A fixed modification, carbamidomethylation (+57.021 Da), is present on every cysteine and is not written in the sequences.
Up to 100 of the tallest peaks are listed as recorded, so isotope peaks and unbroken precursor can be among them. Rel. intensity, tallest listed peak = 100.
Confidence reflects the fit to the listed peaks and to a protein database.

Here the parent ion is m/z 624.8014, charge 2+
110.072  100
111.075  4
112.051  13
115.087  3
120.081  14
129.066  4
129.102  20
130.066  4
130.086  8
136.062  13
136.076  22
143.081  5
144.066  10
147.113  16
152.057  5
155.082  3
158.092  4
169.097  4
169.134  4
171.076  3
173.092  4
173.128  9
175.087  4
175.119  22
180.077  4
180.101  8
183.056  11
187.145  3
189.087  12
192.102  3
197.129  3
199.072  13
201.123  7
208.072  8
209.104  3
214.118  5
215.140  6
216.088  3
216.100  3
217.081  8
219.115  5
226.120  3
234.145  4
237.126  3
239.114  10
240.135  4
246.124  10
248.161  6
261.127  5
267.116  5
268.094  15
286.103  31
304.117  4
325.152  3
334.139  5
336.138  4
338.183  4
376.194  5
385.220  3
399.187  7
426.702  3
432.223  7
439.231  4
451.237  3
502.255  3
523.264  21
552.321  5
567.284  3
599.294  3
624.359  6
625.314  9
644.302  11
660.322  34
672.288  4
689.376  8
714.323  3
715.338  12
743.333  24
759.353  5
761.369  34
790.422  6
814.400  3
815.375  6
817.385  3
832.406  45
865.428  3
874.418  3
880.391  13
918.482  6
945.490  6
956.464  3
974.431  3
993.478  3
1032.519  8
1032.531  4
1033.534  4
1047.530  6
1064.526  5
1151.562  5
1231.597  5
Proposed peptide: DTSLATHFNSR (confident)
Backbone bonds with an ion: 9 of 10; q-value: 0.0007
Labelled peaks: 175.119 y1, 376.194 y3, 523.264 y4, 660.322 y5, 761.369 y6, 832.406 y7, 945.490 y8, 1032.519 y9, 567.284 y10^2, 217.081 b2, 304.117 b3, 158.092 y1-17, 814.400 y7-18, 815.375 y7-17, 199.072 b2-18, 286.103 b3-18, 399.187 b4-18, 189.087 a2, 155.082 int AT-18, 173.092 int AT, 173.128 int SL-28, 201.123 int SL, 239.114 int TH, 110.072 H immonium, 120.081 F immonium, 111.075 H immonium+i

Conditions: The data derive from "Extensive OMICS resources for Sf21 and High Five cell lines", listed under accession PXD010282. Species listed for the study: Spodoptera frugiperda and Trichoplusia ni. Recorded for this sample: strain: Sf21; material: cells; extract: tryptic peptides, high pH reversed-phase prefractionated; method: MaxQuant Andromeda peak list, HCD FTMS. Proteolysis: trypsin. The software merged each recognised isotope cluster into one peak at charge 1.